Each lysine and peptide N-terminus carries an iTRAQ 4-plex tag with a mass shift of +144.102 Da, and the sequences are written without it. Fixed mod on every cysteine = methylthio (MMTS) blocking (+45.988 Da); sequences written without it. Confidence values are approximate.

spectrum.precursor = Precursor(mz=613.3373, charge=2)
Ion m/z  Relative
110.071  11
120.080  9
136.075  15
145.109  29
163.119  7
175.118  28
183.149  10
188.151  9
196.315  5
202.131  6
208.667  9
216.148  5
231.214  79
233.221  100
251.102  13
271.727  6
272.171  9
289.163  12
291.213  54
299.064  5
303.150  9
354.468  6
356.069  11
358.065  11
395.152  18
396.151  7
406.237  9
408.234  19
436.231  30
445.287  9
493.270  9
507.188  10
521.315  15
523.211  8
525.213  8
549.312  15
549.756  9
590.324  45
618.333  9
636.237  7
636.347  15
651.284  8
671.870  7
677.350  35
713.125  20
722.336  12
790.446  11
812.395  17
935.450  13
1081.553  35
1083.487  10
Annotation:
  120.080 F immonium
  145.109 cleaved tag
  202.131 b1
  289.163 b2
  291.213 y1
  406.237 y2
  408.234 a3
  436.231 b3
  493.270 y3
  521.315 a4
  549.312 b4
  590.324 y4
  618.333 b5-H2O
  636.347 b5
  677.350 y5
  790.446 y6
  935.450 b8
Assignment: GSFLSPSDK
Confidence in the match: near certain, 99%
PTMs: only the fixed ones
Elemental formula: C49[13C]6H88N12[15N]2O17
Precursor error: +0.5 ppm
Precursor neutral mass: 1224.660 Da

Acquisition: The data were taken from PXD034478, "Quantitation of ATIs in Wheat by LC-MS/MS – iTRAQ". The study's record names Triticum aestivum and Triticum turgidum subsp. durum. The sample: material: wholemeal flour (grain); extract: total extractable protein (50% 1-propanol, Tris-HCl, DTT), tryptic peptides; itraq mix: control cultivar (114, 116) and ATI-silenced line (115, 117). Enzyme: trypsin. Run on Q Exactive HF.